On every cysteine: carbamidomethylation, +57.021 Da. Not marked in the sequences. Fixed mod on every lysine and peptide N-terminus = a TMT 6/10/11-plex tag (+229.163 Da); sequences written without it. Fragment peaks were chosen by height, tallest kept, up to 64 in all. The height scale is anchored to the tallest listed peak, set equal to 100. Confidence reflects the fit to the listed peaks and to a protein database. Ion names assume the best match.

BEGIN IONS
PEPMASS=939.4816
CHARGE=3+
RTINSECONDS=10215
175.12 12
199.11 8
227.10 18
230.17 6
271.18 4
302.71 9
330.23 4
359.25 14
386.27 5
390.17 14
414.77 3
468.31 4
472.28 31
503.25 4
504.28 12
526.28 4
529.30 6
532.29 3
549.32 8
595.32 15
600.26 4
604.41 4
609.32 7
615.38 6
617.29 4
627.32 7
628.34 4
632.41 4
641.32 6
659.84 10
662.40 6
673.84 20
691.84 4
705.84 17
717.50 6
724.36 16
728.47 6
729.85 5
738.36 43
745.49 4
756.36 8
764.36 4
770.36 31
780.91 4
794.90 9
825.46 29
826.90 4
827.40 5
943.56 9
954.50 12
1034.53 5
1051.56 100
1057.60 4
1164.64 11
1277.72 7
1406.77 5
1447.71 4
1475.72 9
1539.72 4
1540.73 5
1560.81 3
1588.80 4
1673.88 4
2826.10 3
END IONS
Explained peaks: y1 = 175.12, y4 = 549.32, y5 = 662.40, y6 = 825.46, y7 = 954.50, y8 = 1051.56, y8²⁺ = 526.28, y9 = 1164.64, y10 = 1277.72, y11 = 1406.77, b1 = 386.27, b3 = 632.41, b4 = 745.49, b6²⁺ = 504.28, b8²⁺ = 641.32, b9²⁺ = 705.84, b10 = 1539.72, b10²⁺ = 770.36, b11²⁺ = 826.90, y2-NH3 = 271.18, y4-NH3 = 532.29, y8-NH3 = 1034.53, b2-NH3 = 468.31, b3-NH3 = 615.38, b4-NH3 = 728.47, b6-CH4SO = 943.56, b7-CH4SO = 1057.60, b10-CH4SO = 1475.72, b11-CH4SO = 1588.80, a3 = 604.41, a4 = 717.50, internal PE-CO = 199.11, internal PE = 227.10, internal PEY = 390.17, internal IPEY = 503.25, internal PEYLN = 617.29, internal PEYLNF = 764.36, whole tag = 230.17, b11²⁺ M+1 = 827.40, b10 M+1 = 1540.73
Best match: RVFIM(ox)DNCEELIPEYLNFIR
Estimated confidence: firm, 99%
Modified residues: oxidation on M5 | Mass error: -0.4 ppm | Explained intensity: 63% | Backbone bonds with an ion: 14 of 19 | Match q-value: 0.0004 | Protein: Heat shock protein HSP 90-alpha (HSP90AA1, P07900) | Protein positions: 367-386 | Residues whose order the peaks leave open: V2-F3, M5-D6, N7-C8, N17-I19

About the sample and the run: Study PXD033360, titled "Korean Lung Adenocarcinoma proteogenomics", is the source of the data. The sample analysed here came from Homo sapiens. Digestion: trypsin. The peptide ions were fragmented by HCD; the mass spectrometer was Q Exactive.